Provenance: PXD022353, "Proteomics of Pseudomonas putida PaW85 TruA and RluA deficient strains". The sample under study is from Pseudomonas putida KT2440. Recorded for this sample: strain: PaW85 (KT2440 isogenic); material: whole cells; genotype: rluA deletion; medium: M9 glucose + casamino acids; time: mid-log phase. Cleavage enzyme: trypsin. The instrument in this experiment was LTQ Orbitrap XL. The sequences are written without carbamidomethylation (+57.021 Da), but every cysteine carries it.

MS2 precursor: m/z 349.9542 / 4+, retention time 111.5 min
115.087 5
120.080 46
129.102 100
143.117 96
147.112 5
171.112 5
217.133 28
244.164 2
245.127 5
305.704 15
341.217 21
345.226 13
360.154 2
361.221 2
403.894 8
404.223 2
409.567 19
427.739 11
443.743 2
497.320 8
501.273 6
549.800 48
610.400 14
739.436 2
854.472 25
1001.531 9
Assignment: GLKPFDELRPPK [likely]; GLKPFEDLRPPK [long shot]
Observed mass: 1395.788 Da
Interpreted peaks, assuming the first: 147.112 (y1), 244.164 (y2), 341.217 (y3), 497.320 (y4), 610.400 (y5), 305.704 (y5 2+), 739.436 (y6), 854.472 (y7), 427.739 (y7 2+), 1001.531 (y8), 501.273 (y8 2+), 549.800 (y9 2+), 409.567 (y10 3+), 171.112 (b2), 129.102 (y1-H2O), 361.221 (y6-H2O 2+), 143.117 (a2), 217.133 (internal-PF-CO), 245.127 (internal-PF), 360.154 (internal-PFD), 120.080 (imm F)